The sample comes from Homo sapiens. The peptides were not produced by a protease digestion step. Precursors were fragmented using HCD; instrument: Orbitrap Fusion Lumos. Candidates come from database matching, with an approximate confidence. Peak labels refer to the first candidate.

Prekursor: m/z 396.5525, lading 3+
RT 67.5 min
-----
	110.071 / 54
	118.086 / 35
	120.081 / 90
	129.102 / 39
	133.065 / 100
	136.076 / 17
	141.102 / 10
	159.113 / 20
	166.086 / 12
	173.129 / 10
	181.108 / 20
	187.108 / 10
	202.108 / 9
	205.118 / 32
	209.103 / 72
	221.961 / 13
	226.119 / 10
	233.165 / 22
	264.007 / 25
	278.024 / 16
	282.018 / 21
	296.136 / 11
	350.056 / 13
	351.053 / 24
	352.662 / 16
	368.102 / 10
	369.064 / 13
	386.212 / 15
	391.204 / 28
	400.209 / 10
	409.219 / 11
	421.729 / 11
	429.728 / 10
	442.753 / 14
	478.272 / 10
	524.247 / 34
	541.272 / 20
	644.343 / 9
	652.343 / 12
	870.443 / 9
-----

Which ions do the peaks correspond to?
{"y1 +V": 118.086, "y2 +S": 205.118, "b2 +HA": 209.103, "b3 +S": 296.136, "b4 +L": 409.219, "b5 +D": 524.247, "b6 +K": 652.343, "b7++ +F": 400.209, "y2-H2O": 187.108, "a2": 181.108, "H immonium": 110.071, "F immonium": 120.081}

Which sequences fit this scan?
HASLDKFLASV
Estimated probability: 99%